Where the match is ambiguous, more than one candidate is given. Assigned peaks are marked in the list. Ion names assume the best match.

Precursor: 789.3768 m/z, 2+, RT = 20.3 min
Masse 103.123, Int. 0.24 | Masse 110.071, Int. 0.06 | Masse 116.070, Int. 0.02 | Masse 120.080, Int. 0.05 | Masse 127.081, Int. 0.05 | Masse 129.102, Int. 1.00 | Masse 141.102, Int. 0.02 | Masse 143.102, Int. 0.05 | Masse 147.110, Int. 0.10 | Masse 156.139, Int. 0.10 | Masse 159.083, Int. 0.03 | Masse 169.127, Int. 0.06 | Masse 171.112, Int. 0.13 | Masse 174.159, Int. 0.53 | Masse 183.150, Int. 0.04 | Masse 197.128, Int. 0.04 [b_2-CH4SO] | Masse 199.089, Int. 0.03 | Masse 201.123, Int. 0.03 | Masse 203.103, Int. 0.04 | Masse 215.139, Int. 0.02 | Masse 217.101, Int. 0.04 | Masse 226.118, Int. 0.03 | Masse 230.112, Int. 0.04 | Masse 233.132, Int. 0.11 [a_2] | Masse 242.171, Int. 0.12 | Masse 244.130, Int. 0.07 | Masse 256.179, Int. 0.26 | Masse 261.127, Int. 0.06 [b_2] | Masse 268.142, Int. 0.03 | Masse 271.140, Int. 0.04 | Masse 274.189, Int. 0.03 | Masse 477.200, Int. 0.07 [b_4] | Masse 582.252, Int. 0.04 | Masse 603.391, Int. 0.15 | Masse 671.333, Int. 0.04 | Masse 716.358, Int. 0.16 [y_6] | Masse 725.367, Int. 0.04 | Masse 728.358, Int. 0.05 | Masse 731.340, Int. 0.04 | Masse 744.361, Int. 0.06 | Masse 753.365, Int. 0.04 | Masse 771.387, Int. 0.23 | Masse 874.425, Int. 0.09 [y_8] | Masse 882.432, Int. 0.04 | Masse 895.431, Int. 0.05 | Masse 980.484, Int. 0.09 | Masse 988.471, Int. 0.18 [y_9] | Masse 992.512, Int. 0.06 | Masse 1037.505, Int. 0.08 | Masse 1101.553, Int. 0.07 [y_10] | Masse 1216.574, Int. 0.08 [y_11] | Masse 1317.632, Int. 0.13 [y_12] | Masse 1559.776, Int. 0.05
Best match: M[Oxidation]ITDINSAPSEIDR (90%)
Mods: oxidation on M1
Monoisotopic mass: 1576.7403 Da
Precursor mass error: -0.8 ppm
Bonds covered: 6 of 13
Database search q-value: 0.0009
Cleavage: one end was not made by the enzyme
Residues the ladder does not order: M1-I2, S7-A8, P9-R14

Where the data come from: Cleaved with trypsin.